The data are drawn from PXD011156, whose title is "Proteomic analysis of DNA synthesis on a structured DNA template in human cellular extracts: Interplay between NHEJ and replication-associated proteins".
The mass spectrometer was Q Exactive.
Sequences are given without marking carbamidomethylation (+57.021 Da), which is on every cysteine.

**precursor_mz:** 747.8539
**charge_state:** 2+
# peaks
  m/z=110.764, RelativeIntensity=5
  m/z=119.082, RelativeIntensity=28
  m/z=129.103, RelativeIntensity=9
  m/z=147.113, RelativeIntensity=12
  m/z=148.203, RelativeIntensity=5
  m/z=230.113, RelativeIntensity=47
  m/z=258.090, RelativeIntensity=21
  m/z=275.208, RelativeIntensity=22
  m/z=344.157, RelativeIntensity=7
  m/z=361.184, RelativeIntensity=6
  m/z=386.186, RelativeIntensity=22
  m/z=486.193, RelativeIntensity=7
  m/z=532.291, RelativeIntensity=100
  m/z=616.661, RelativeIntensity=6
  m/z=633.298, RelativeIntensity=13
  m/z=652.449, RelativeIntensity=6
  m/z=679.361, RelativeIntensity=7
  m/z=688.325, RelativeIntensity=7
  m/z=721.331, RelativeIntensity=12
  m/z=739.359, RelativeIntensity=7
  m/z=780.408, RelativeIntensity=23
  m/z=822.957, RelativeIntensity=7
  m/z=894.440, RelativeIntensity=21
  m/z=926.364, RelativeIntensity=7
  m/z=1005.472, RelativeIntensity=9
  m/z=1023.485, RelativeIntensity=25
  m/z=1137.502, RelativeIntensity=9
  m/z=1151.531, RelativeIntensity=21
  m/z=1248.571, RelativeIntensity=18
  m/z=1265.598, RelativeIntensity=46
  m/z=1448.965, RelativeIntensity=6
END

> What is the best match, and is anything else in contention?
{"TQNQENTFPCKK": "near certain"}

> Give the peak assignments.
y1-18 at 129.103, y1 at 147.113, b2 at 230.113, int PC at 258.090, y2 at 275.208, b3 at 344.157, int PCK at 386.186, int NQEN at 486.193, y4 at 532.291, y10^2 at 633.298, y5 at 679.361, y11-18^2 at 688.325, y6 at 780.408, y7 at 894.440, y8-18 at 1005.472, y8 at 1023.485, y9 at 1151.531, y10-17 at 1248.571, y10 at 1265.598